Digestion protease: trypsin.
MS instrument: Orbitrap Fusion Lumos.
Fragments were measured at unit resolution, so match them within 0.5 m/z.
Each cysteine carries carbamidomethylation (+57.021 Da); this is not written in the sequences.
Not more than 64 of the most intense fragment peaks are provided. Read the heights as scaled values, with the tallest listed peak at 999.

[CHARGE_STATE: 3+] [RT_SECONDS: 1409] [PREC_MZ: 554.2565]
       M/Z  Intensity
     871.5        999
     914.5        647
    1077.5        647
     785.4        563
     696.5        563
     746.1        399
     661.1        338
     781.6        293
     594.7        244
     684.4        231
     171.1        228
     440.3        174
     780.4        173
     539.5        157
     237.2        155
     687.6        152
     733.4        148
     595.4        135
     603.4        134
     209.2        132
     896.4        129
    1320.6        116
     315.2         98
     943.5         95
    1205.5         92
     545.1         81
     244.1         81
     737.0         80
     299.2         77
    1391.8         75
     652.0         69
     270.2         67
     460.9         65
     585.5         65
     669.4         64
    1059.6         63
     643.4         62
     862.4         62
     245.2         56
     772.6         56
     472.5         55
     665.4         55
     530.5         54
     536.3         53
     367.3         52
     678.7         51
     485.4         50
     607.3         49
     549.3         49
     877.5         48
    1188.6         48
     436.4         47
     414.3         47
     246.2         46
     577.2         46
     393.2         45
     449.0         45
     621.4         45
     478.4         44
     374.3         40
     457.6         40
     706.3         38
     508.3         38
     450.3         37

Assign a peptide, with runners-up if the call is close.
VAVADQYETEDGHAR - confident, 99%

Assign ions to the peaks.
- y8, 914.5
- y9, 1077.5
- y7, 785.4
- y12^2, 696.5
- y13^2, 746.1
- y11^2, 661.1
- y14^2, 781.6
- y6, 684.4
- b2, 171.1
- y4, 440.3
- y9^2, 539.5
- y10^2, 603.4
- y8-18, 896.4
- y11, 1320.6
- y10, 1205.5
- b10-18^2, 545.1
- y13-18^2, 737.0
- y12, 1391.8
- b3, 270.2
- y9-18, 1059.6
- y7^2, 393.2
- b7^2, 374.3

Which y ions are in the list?
y4, y6, y7, y8, y9, y10, y11, y12, y13 and y14.

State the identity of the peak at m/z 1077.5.
What appears at m/z 1077.5 is y9, namely the last 9 residues (YETEDGHAR), charge 1+.

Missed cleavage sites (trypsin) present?
Count: 0.